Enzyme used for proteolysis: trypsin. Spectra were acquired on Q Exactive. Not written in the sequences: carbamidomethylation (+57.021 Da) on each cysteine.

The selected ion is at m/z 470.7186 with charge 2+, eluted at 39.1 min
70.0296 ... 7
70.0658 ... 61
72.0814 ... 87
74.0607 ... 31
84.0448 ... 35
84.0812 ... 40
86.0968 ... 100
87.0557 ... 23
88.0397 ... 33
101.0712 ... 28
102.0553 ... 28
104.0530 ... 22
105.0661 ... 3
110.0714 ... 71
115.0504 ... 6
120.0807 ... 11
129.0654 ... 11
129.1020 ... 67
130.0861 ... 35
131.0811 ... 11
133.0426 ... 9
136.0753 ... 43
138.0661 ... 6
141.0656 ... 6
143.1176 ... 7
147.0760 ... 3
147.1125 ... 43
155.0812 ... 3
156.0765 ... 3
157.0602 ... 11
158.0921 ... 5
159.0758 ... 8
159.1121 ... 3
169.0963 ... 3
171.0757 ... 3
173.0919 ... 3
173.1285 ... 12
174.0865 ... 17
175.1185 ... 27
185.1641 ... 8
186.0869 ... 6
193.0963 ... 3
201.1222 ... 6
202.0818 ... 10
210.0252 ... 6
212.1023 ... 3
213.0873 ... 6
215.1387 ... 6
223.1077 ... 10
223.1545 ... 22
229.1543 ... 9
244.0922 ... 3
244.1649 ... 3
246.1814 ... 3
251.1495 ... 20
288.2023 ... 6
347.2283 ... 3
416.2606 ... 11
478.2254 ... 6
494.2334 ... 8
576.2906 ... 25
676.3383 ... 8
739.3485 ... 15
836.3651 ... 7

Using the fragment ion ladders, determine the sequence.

Precursor at m/z 470.7186 and 2+, hence neutral mass 939.423 Da.

The y series goes from the C-terminus, and its starting value is water plus a proton (19.018):
y1 175.1185: +156.1007 = R
y2 288.2023: +113.0838 = L/I
y3 416.2606: +128.0583 = Q
y4 576.2906: +160.0300 = C(+57.02)
y5 739.3485: +163.0579 = Y
From the final y ion to the full peptide (MH+): 201.08 = a gap that fits N + S (order open)

Sequence with mass gaps: (201.08 Da)YCQLR. Read L as L or I.

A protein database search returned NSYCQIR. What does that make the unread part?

201.08: NS, 201.075 by calculation
The peptide's calculated mass is 939.423 Da.

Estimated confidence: 98%
Identified fragments: Imm-Q-NH3 (84.04) | Imm-L/I (86.10) | a1 (87.06) | Imm-Q (101.07) | Imm-C(cam) (133.04) | Imm-Y (136.08) | y1-NH3 (158.09) | a2 (174.09) | y1 (175.12) | b2 (202.08) | y2 (288.20) | y3 (416.26) | y4 (576.29) | y5 (739.35)